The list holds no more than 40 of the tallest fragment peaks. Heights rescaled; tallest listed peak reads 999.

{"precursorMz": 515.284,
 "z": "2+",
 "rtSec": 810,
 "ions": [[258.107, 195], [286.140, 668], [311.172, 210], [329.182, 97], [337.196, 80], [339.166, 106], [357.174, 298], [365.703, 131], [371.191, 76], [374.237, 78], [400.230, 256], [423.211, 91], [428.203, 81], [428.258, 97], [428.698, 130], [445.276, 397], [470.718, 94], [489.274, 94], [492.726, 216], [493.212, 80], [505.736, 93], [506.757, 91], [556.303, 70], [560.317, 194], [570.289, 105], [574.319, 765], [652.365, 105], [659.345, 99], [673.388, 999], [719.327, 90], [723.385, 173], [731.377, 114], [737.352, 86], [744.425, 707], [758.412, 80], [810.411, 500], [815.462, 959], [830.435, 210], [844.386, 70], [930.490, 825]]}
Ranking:
#1 VDAAVEAQVK (prob. 0.99)
Modifications: none; Formula: C44H76N12O16; Cleavages seen: 7 of 9; From protein: DNA polymerase I (polA, Q1D7R1); Order not fixed by the main ion series: Q8-K10
Peak identities:
258.11	int. DAA
286.14	b3
329.18	a4
337.20	y6 2+
339.17	b4-H2O
357.17	b4
371.19	int. AAVE
374.24	y3
445.28	y4
556.30	y5-H2O
574.32	y5
673.39	y6
744.43	y7
815.46	y8
930.49	y9

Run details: The sample under study is from Myxococcus xanthus DK 1622. Conditions of this sample: strain: DK1622 background; material: cells. Digestion enzyme: trypsin. Tandem mass spectra were obtained on Orbitrap Exploris 480 by means of HCD fragmentation.